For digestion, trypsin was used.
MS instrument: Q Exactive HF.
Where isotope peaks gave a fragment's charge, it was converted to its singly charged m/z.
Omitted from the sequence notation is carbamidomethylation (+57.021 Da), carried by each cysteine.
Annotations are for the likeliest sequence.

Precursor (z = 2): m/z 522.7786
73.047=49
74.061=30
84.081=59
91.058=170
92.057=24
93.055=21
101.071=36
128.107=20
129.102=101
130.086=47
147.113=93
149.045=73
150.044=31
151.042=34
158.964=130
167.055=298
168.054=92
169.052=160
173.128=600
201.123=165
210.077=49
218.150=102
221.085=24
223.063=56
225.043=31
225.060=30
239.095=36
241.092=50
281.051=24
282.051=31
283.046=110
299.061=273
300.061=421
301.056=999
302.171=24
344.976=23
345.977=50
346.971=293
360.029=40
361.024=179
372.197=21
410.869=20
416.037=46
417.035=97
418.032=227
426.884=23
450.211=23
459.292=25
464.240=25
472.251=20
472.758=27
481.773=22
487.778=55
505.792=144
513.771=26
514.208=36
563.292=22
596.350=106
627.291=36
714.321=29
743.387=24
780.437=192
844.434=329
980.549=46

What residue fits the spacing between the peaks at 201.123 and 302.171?
Observed 101.048, residue mass 101.048, matched to threonine (T).

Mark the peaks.
74.061 (a(1)) | 84.081 (Imm-K-NH3) | 101.071 (Imm-Q) | 129.102 (y(1)-H2O) | 130.086 (y(1)-NH3) | 147.113 (y(1)) | 173.128 (a(2)) | 201.123 (b(2)) | 218.150 (y(2)) | 302.171 (b(3)) | 372.197 (y(6)^2) | 459.292 (y(4)) | 472.251 (y(8)^2) | 513.771 (parent-H2O^2) | 514.208 (internal TM[+15.9949]HQ) | 596.350 (y(5)) | 714.321 (b(6)) | 743.387 (y(6)) | 780.437 (y(7)-CH4SO) | 844.434 (y(7))

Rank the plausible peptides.
TVTM[+15.9949]HQIAK (confident, 99%)